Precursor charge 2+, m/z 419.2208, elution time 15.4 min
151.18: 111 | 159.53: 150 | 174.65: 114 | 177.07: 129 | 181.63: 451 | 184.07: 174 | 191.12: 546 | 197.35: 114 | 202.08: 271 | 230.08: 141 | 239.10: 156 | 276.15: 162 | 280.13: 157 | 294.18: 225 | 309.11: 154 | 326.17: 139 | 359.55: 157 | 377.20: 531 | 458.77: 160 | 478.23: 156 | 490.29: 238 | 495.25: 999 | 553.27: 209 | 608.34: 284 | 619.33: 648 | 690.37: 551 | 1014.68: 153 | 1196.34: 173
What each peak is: 276.15 [y2 +EK], 377.20 [y3 +T], 490.29 [y4 +I], 619.33 [y5 +E], 690.37 [y6 +A], 191.12 [a2]
Best match: FAEITEK (very high)
Molecular formula: C38H60N8O13
Calculated monoisotopic mass: 836.4280 Da
Share of listed intensity explained: 36%
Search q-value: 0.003

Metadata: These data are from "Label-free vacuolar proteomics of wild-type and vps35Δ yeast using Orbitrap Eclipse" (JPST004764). Sampled organism(s): Saccharomyces cerevisiae. Recorded for this sample: strain: BY4741; material: isolated vacuoles; genotype: wild type; time: stationary phase. The protein sample was treated with trypsin for digestion. Acquisition: HCD on Orbitrap Eclipse.